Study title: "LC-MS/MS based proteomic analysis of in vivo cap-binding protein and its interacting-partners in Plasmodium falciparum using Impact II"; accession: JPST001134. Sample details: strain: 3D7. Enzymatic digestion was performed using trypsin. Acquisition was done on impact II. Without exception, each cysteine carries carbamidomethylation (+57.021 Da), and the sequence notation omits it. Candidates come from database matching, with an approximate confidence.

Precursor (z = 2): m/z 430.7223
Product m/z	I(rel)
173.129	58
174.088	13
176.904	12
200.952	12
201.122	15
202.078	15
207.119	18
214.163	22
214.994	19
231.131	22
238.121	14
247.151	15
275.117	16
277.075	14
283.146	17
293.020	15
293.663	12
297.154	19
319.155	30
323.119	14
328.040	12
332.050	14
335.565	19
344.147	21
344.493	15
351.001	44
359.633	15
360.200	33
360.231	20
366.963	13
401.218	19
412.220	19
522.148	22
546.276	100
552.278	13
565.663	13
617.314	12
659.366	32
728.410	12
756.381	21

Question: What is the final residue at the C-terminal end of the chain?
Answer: Residue: arginine (R).

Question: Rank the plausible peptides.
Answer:
  NSLWQGR (prob. 0.85)

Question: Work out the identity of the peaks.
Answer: 546.276: y4, 360.200: y3, 659.366: y5, 297.154: b3-H2O, 202.078: b2, 174.088: a2

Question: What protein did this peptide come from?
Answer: Polyadenylate-binding protein-interacting protein 1, putative (PF3D7_1107300, Q8IIS9), residues 1848 to 1854.

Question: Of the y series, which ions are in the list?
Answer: y3, y4 and y5.

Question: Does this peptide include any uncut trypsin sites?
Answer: No, none.

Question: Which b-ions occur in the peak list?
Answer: b2.